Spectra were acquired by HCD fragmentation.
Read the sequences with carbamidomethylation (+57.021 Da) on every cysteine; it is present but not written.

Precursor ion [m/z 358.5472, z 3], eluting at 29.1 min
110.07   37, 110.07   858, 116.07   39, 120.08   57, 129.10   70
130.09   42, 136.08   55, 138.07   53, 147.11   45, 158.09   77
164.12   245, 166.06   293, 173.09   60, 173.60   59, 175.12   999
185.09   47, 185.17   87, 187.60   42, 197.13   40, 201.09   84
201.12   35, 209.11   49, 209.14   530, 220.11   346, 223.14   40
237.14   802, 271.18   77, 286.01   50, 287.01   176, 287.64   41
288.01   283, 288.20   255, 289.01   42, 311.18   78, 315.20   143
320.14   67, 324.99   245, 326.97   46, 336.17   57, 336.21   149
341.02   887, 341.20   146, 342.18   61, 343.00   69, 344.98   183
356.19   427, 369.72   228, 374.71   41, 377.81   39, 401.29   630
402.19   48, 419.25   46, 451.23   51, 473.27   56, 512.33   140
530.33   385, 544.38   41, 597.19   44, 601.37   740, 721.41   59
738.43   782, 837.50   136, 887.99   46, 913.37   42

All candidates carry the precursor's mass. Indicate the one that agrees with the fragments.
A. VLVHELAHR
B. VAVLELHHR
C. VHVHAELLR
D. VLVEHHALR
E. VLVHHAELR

The answer is C, VHVHAELLR. Matched ions (b and y): 1 for A, 1 for B, 12 for C, 2 for D and 2 for E.

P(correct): 99%
Fragment annotation:
* 175.12 = y1
* 110.07 = imm H
* 237.14 = b2
* 738.43 = y6
* 601.37 = y5
* 401.29 = y3
* 209.14 = a2
* 530.33 = y4
* 288.20 = y2
* 369.72 = y6++
* 336.21 = b3
* 512.33 = y4-H2O
* 837.50 = y7
* 201.09 = int. AE
* 271.18 = y2-NH3
* 158.09 = y1-NH3
* 173.09 = int. AE-CO
* 721.41 = y6-NH3
* 473.27 = b4
* 451.23 = int. HAEL
* 209.11 = int. HA
* 419.25 = y7++
* 110.07 = b2-H2O++